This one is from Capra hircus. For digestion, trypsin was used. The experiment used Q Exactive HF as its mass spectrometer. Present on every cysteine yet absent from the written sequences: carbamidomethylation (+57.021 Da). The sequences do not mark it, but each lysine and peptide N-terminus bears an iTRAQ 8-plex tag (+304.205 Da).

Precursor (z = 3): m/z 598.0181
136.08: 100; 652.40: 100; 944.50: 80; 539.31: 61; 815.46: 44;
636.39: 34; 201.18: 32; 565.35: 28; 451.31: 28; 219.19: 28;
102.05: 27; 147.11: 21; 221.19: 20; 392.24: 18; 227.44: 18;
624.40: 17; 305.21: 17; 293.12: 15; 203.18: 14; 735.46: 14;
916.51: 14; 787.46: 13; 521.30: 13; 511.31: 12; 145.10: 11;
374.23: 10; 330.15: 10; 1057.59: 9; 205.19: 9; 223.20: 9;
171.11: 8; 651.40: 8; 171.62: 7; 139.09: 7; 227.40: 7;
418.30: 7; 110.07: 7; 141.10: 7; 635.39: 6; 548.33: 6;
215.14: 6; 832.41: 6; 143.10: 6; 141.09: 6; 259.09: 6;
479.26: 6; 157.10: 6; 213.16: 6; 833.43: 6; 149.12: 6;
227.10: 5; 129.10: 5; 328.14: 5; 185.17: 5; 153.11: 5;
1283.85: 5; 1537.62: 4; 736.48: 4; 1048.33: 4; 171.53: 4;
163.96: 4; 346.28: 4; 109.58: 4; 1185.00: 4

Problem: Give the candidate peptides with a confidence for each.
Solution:
- SFLYEIVANK [0.99]

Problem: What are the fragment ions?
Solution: {"451.31": "y(1) +K", "565.35": "y(2) +N", "636.39": "y(3) +A", "735.46": "y(4) +V", "392.24": "b(1) +S", "539.31": "b(2) +F", "652.40": "b(3) +L", "815.46": "b(4) +Y", "944.50": "b(5) +E", "1057.59": "b(6) +I", "548.33": "y(2)-NH3", "521.30": "b(2)-H2O", "511.31": "a(2)", "624.40": "a(3)", "787.46": "a(4)", "171.11": "VA internal", "185.17": "IV-CO internal", "213.16": "IV internal", "102.05": "immonium E", "136.08": "immonium Y", "305.21": "intact tag"}

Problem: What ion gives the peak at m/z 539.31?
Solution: m/z: 539.31 | Ion: b(2) | Description: the first 2 residues (SF), charge 1+